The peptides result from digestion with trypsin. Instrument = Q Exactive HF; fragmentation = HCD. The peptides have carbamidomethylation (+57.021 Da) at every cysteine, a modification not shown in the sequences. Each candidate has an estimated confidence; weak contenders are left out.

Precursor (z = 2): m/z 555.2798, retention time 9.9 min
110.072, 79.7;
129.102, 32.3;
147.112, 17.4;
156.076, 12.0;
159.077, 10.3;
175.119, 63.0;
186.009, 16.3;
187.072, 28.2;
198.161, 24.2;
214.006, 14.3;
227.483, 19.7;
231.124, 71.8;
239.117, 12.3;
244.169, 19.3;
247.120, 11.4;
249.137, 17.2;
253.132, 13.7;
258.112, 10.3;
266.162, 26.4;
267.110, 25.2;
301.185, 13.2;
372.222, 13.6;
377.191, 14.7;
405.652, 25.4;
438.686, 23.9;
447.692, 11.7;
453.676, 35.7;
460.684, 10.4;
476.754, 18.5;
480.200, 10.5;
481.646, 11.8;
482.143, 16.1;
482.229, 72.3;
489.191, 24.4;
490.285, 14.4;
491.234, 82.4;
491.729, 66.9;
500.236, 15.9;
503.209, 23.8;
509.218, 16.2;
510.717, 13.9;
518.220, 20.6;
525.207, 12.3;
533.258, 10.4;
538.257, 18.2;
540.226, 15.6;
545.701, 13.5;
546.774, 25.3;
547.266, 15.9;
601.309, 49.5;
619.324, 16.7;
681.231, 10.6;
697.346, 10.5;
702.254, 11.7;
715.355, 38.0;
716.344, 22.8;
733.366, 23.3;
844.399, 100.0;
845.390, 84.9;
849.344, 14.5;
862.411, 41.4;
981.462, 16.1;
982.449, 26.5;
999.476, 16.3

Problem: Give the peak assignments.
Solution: immonium H = 110.072 | y1-H2O = 129.102 | y1 = 147.112 | y2 = 244.169 | b2-NH3 = 249.137 | b2 = 266.162 | b3-H2O = 377.191 | b9++ = 482.229 | y9++ = 491.234 | precursor-NH3++ = 546.774 | y7-H2O = 697.346 | y7 = 715.355 | y8 = 844.399 | y9 = 981.462

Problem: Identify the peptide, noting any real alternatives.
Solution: {"KHEGEGDLPK": "90%"}

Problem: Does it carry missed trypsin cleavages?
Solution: Yes; the enzyme missed 1, after K1.

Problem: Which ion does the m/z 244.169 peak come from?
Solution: m/z 244.169 represents y2, namely the last 2 residues (PK), charge 1+.

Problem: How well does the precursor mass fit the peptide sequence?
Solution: The m/z should be 555.2829 in theory, so the error is -5.6 ppm.